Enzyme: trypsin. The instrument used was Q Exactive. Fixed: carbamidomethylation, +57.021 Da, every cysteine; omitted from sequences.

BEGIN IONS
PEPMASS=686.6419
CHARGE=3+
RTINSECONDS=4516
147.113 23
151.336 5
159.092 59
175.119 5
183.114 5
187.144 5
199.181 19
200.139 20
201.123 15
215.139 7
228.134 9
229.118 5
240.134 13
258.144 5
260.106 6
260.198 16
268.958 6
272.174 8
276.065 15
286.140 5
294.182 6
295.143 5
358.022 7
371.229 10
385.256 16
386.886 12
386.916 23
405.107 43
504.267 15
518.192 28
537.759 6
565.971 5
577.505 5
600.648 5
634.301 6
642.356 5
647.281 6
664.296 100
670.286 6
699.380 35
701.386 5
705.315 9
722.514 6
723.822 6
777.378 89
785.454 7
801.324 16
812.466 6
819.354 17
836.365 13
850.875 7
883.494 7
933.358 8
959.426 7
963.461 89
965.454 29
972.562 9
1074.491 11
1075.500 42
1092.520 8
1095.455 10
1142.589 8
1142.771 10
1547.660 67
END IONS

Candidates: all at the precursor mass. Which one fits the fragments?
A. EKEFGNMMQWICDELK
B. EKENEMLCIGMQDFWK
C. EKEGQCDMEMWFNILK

The answer is A. For the b and y ions, the match counts are 10 for A, 3 for B and 5 for C.

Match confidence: 0.99
Peak identities: 147.11 y1; 159.09 immonium W; 240.13 b2-H2O; 258.14 b2; 260.11 internal-MQ; 260.20 y2; 276.07 internal-CD; 371.23 y3-H2O; 405.11 internal-CDE; 504.27 y4; 518.19 internal-ICDE; 664.30 y5; 705.32 b6; 777.38 y6; 836.37 b7; 963.46 y7; 1074.49 y8-NH3; 1095.46 b9